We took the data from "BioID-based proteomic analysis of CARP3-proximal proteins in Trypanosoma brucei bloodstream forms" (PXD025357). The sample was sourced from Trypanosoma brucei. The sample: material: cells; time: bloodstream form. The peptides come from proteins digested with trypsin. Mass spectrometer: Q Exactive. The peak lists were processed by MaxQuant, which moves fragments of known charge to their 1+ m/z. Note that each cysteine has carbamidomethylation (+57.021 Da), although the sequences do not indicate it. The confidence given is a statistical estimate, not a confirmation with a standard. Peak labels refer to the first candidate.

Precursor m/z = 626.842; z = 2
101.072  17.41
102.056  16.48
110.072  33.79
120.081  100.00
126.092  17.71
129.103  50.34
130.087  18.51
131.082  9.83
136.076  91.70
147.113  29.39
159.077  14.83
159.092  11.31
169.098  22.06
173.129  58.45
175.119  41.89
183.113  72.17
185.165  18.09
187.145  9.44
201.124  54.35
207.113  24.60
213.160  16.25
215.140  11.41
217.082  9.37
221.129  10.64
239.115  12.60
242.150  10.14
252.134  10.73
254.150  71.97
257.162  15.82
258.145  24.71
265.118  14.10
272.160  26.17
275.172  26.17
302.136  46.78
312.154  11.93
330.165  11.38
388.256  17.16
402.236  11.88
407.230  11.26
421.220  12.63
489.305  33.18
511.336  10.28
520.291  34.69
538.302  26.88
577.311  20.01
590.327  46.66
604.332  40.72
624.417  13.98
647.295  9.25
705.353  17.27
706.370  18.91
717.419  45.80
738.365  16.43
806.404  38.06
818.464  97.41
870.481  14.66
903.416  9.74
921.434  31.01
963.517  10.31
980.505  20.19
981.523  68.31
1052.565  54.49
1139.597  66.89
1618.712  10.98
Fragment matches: 818.464 -> y7; 136.076 -> imm(Y); 183.113 -> b2-H2O; 254.150 -> b3-H2O; 981.523 -> y8; 1139.597 -> y10; 173.129 -> a2; 1052.565 -> y9; 201.124 -> b2; 129.103 -> y1-H2O; 717.419 -> y6; 604.332 -> y5; 489.305 -> y4; 147.113 -> y1; 272.160 -> b3; 275.172 -> y2; 258.145 -> y2-NH3; 130.087 -> y1-NH3; 101.072 -> imm(Q); 388.256 -> y3; 257.162 -> y2-H2O; 159.077 -> int(SA); 265.118 -> int(YT); 312.154 -> int(TLD-H2O); 215.140 -> int(TL); 330.165 -> int(TLD); 963.517 -> y8-H2O; 242.150 -> int(IQ); 131.082 -> int(SA-CO); 187.145 -> int(TL-CO); 217.082 -> int(DT)
Interpretation: ISAYTLDTIQK
Assignment confidence: high, 99%
Next best: nothing close
Monoisotopic mass: 1251.6711 Da
Intensity explained: 59%
Backbone bonds with an ion: 10 of 10
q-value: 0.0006
Species: Trypanosoma brucei
Precursor neutral mass: 1251.669 Da
Order not fixed by the main ion series: none